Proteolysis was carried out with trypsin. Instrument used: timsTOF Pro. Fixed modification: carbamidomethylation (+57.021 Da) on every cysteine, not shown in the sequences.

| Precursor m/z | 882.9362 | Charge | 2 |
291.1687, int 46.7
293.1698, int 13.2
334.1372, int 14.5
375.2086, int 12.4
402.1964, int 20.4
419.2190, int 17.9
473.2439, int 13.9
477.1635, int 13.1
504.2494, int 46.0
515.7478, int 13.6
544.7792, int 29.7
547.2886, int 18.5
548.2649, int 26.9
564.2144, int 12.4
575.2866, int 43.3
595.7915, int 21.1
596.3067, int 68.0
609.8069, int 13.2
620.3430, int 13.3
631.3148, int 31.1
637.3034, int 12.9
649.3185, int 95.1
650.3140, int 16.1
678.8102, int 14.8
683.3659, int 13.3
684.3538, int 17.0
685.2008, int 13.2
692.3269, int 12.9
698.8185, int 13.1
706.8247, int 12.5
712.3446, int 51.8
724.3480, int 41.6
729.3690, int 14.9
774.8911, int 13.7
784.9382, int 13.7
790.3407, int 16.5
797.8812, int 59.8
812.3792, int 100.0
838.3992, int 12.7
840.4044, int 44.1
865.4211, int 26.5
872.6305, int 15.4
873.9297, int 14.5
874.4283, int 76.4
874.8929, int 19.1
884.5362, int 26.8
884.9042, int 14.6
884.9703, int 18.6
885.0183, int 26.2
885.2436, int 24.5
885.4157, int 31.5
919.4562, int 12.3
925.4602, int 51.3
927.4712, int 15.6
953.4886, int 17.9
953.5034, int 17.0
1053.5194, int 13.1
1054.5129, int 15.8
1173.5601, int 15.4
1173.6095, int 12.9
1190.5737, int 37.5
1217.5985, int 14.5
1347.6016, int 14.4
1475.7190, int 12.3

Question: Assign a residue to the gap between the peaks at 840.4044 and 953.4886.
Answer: The gap equals 113.0842 and corresponds to leucine or isoleucine (L/I), which has a residue mass of 113.0841.

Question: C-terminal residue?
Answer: Lysine, symbol K.

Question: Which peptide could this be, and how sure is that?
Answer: GLFGEAHQIYTEQGSK
Reliability: 0.99
Alternative assignments: none close

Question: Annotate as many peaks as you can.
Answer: {"291.1687": "y3", "419.2190": "y4", "548.2649": "y5", "649.3185": "y6", "812.3792": "y7", "925.4602": "y8", "1053.5194": "y9", "1190.5737": "y10", "595.7915": "y10 2+", "631.3148": "y11 2+", "724.3480": "y13 2+", "797.8812": "y14 2+", "375.2086": "b4", "504.2494": "b5", "575.2866": "b6", "712.3446": "b7", "840.4044": "b8", "953.4886": "b9", "1217.5985": "b11", "402.1964": "y4-NH3", "1173.5601": "y10-NH3", "547.2886": "a6", "684.3538": "a7", "873.9297": "parent-H2O 2+", "874.4283": "parent-NH3 2+"}

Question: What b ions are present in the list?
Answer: b4, b5, b6, b7, b8, b9 and b11.

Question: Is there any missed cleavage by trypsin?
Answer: None were missed.